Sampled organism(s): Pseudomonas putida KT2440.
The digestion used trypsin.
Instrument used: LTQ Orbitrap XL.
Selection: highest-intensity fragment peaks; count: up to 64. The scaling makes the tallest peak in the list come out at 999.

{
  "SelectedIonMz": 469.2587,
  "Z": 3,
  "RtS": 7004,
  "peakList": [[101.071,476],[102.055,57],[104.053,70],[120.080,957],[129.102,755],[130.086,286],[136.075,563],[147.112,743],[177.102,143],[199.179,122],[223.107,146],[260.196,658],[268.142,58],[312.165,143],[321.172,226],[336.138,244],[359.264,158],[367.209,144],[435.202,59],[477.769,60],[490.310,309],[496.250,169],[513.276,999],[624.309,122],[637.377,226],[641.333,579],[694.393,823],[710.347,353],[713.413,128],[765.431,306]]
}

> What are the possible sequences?
QRVEQAGFMVLK (prob. 99%)

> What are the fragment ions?
b4+ 513.28
immonium F 120.08
y6+ 694.39
y1-H2O+ 129.10
y1+ 147.11
y2+ 260.20
b5+ 641.33
a1+ 101.07
y7+ 765.43
y1-NH3+ 130.09
int(GFM) 336.14
b5++ 321.17
y5+ 637.38
b4-NH3+ 496.25
y3+ 359.26
b3-NH3+ 367.21
b5-H2O++ 312.17
b5-NH3+ 624.31
immonium M 104.05
int(GFMV) 435.20
b2-NH3+ 268.14
immonium E 102.06

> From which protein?
N-acetylmuramoyl-L-alanine amidase AmiC (amiC, Q88DD0), residues 346 to 357.

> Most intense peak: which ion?
Assignment for m/z 513.276: b4+, i.e. the first 4 residues (QRVE), charge 1+.